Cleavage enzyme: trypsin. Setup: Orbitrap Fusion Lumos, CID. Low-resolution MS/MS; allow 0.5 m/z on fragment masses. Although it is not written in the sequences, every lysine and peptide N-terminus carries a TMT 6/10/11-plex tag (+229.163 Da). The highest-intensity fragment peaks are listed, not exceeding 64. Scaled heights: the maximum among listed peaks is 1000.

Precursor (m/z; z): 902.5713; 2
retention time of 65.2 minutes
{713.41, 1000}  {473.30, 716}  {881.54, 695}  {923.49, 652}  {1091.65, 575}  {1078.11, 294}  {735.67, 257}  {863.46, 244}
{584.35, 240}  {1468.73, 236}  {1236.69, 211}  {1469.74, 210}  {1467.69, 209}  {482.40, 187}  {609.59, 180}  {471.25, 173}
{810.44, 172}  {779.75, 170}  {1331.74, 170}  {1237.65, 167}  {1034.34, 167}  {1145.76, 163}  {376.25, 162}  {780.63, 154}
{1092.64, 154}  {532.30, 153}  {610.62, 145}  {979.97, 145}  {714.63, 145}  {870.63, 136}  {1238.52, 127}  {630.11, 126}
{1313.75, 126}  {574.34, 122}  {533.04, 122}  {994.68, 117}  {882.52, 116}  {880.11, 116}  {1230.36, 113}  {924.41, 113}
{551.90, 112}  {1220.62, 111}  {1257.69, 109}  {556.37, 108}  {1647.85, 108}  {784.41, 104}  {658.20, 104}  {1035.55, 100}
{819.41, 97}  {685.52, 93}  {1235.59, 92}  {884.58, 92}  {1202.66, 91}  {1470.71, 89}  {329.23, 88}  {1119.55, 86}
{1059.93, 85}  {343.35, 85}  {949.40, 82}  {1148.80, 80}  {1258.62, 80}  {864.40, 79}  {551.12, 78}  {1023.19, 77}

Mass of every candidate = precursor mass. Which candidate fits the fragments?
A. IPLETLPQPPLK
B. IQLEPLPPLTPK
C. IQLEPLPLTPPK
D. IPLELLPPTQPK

IQLEPLPPLTPK, labeled B. Matched b and y ions stand at 2 for A, 17 for B, 15 for C and 4 for D.

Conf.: 99%
Identified fragments: {"b1": 343.35, "y1": 376.25, "b2": 471.25, "y2": 473.30, "a3 or y3-H2O": 556.37, "y3": 574.34, "b3": 584.35, "b4": 713.41, "y5": 784.41, "b5": 810.44, "y6-H2O": 863.46, "y6": 881.54, "y6+i": 882.52, "b6": 923.49, "b6+i": 924.41, "y7": 994.68, "y8": 1091.65, "y8+i": 1092.64, "y9-H2O": 1202.66, "y9": 1220.62, "b10-H2O": 1313.75, "b10": 1331.74}